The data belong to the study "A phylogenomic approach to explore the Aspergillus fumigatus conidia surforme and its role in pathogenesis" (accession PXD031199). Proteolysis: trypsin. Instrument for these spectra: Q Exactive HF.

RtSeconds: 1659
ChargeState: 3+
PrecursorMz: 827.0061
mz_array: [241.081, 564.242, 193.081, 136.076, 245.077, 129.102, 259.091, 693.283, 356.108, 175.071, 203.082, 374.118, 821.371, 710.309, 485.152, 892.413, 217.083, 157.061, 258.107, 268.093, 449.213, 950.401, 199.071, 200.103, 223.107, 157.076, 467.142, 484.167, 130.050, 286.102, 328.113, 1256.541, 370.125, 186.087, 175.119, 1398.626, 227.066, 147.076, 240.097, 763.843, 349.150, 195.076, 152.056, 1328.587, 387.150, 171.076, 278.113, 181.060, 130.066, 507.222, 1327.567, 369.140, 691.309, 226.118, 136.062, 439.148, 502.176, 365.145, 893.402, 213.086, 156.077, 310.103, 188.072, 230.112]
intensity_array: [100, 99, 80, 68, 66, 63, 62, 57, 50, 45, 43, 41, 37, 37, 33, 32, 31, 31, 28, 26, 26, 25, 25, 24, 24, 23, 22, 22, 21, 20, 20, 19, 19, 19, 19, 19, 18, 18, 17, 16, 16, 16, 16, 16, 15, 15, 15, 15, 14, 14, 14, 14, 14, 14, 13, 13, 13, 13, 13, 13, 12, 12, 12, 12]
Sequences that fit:
* RYEDEKASYNAAQEEDEEESS: confident, 99%
Elemental formula: C100H147N27O47; Calculated mass: 2477.9943 Da; Precursor error: +0.9 ppm; Intensity explained: 39%; Backbone bonds with an ion: 10 of 20; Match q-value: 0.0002; Source protein: Non-histone chromosomal protein 6 (ALT_1633, A0AAN4T841); Measured neutral mass: 2477.996 Da; Order not fixed by the main ion series: R1-E3, S8-N10, E14-D16
Fragment assignments: 136.076 [immonium Y] | 175.071 [y(2)-H2O] | 193.081 [y(2)] | 349.150 [internal-YNA] | 356.108 [internal-EDE-H2O] | 365.145 [internal-SYN] | 369.140 [internal-QEE-H2O] | 374.118 [internal-EDE] | 387.150 [internal-QEE] | 449.213 [b(3)] | 502.176 [internal-QEED] | 564.242 [b(4)] | 691.309 [b(12)-NH3^2] | 693.283 [b(5)] | 763.843 [b(13)^2] | 821.371 [b(6)] | 892.413 [b(7)] | 950.401 [b(16)^2] | 1256.541 [b(10)] | 1398.626 [b(12)]